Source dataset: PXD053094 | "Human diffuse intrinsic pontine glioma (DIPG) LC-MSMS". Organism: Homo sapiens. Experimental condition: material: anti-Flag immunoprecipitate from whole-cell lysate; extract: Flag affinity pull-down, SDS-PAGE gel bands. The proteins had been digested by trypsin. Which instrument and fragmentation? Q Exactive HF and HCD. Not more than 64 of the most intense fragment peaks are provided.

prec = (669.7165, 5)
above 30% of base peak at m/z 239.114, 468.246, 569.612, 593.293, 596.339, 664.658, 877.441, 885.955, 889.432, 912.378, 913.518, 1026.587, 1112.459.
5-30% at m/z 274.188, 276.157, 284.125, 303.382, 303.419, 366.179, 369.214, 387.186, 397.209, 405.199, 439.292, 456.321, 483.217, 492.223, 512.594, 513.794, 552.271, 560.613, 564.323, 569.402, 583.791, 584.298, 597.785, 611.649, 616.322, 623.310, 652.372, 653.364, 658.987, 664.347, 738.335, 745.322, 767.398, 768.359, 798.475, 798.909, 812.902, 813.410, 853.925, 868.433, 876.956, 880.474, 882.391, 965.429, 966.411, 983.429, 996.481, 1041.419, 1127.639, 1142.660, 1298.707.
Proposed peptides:
- HIDIHPENTHILDGNAVDLQAEC[+71.0371]DAFEEK (90%)
PTMs: propionamide on C23 | Source protein: Glucosamine-6-phosphate deaminase 1 (GNPDA1, P46926) | Protein's organism: Homo sapiens | Neutral mass: 3343.546 Da
Peak assignments: 276.157 is y2, 366.179 is b3, 387.186 is y3-H2O, 405.199 is y3, 512.594 is b13+++, 552.271 is y4, 569.612 is b15+++, 593.293 is b16+++, 597.785 is b10++, 616.322 is b5, 623.310 is y5, 664.658 is b18+++, 738.335 is y6, 853.925 is b15++, 889.432 is b16++, 912.378 is y7, 996.481 is b18++, 1041.419 is y8, 1112.459 is y9